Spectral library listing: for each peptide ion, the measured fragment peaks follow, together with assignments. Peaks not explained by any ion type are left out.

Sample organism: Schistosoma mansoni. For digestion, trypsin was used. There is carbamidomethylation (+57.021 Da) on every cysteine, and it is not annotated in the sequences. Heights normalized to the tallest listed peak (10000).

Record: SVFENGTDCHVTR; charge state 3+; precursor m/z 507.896
* 110.071 -> 7109 <imm H>
* 112.087 -> 403 <imm R-NH3>
* 120.081 -> 10000 <imm F>
* 133.043 -> 398 <imm C(cam)>
* 158.093 -> 685 <y1-NH3>
* 159.113 -> 9565 <a2>
* 169.098 -> 262 <b2-H2O>
* 172.071 -> 239 <internal NG>
* 175.119 -> 5825 <y1>
* 187.108 -> 1962 <b2>
* 249.123 -> 2908 <internal FE-CO>
* 276.167 -> 1622 <y2>
* 277.118 -> 1365 <internal FE>
* 375.236 -> 1191 <y3>
* 512.294 -> 1547 <y4>
* 672.326 -> 1799 <y5>
* 787.352 -> 2590 <y6>
* 888.403 -> 587 <y7>
* 945.420 -> 1493 <y8>
* 1059.462 -> 2310 <y9>
Probability: 99%